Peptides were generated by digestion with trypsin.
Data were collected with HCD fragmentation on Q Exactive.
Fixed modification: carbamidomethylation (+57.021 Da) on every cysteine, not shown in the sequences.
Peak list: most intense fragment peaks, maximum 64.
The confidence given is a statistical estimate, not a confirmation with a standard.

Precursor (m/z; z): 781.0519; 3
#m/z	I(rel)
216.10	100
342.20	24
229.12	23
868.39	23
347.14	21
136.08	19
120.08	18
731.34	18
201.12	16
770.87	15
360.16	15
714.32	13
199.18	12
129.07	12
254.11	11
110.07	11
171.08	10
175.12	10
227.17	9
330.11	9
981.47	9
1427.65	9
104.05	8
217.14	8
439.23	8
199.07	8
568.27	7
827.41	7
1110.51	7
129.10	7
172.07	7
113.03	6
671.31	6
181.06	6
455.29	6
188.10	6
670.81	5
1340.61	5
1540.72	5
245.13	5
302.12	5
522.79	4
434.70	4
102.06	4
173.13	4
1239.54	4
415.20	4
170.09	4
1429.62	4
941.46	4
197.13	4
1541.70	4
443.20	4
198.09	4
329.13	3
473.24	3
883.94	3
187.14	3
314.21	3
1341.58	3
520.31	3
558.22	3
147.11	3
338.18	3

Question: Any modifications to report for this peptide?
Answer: None to report.

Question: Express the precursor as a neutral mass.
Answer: The neutral mass is 2340.134 Da, from (m/z − 1.00728) × 3.

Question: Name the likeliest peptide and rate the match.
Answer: TNMLDLILSTEELHYETYR
Reliability: near certain, 99%

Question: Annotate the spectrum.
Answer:
b_2: 216.10
internal LDL: 342.20
internal LD: 229.12
y_6: 868.39
b_3: 347.14
immonium Y: 136.08
y_5: 731.34
internal LS: 201.12
y_12²⁺: 770.87
internal MLD: 360.16
y_11²⁺: 714.32
internal LI-CO: 199.18
immonium H: 110.07
y_1: 175.12
internal LI: 227.17
b_3-NH3: 330.11
y_7: 981.47
y_11: 1427.65
immonium M: 104.05
internal ML-CO: 217.14
y_3: 439.23
b_2-NH3: 199.07
y_4: 568.27
y_13²⁺: 827.41
y_8: 1110.51
b_6-NH3: 671.31
internal LDLI: 455.29
a_2: 188.10
y_10²⁺: 670.81
y_10: 1340.61
y_12: 1540.72
internal ML: 245.13
y_6²⁺: 434.70
immonium E: 102.06
internal LS-CO: 173.13
y_15²⁺: 941.46
b_4-NH3: 443.20
b_2-H2O: 198.09
b_3-H2O: 329.13
internal MLDL: 473.24
y_14²⁺: 883.94
internal ILS: 314.21
b_5-NH3: 558.22
y_2: 338.18

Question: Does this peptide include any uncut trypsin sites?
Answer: No, none.

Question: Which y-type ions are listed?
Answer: y1, y2, y3, y4, y5, y6, y7, y8, y10, y11, y12, y13, y14 and y15.

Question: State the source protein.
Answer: Septin (DASC09_031480, A0AAV5QLT7, Saccharomycopsis crataegensis), residues 270 to 288.